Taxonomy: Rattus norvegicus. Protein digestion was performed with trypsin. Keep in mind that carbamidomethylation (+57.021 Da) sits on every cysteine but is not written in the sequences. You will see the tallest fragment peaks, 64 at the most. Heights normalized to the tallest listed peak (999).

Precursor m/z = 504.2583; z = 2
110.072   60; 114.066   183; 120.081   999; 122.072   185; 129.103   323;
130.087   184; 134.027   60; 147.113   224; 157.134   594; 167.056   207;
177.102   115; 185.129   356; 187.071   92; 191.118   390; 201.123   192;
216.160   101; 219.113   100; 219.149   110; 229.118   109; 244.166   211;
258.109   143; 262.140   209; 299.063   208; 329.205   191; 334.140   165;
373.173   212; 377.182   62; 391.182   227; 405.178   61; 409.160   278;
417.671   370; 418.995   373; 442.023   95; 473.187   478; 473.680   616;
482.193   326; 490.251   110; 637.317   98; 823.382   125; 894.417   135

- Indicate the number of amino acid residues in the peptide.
  Length: 9 residues.

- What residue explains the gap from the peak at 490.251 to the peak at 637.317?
  Gap: 147.066 | Match: phenylalanine (F) | Residue mass: 147.068

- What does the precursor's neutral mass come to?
  Result 1006.502 Da; calc: (m/z − 1.00728) × 2.

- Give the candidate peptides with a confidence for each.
  IAADFVEDK (0.99)

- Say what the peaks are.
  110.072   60 ?; 114.066   183 ?; 120.081   999 imm F; 122.072   185 ?; 129.103   323 y1-H2O;
130.087   184 y1-NH3; 134.027   60 ?; 147.113   224 y1; 157.134   594 a2; 167.056   207 ?;
177.102   115 ?; 185.129   356 b2; 187.071   92 ?; 191.118   390 ?; 201.123   192 ?;
216.160   101 ?; 219.113   100 ?; 219.149   110 ?; 229.118   109 ?; 244.166   211 ?;
258.109   143 internal AAD; 262.140   209 y2; 299.063   208 ?; 329.205   191 ?; 334.140   165 internal ADF;
373.173   212 y3-H2O; 377.182   62 ?; 391.182   227 y3; 405.178   61 internal AADF; 409.160   278 ?;
417.671   370 ?; 418.995   373 ?; 442.023   95 ?; 473.187   478 ?; 473.680   616 ?;
482.193   326 ?; 490.251   110 y4; 637.317   98 y5; 823.382   125 y7; 894.417   135 y8

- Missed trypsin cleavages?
  None.

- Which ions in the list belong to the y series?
  y1, y2, y3, y4, y5, y7 and y8.

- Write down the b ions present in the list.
  b2.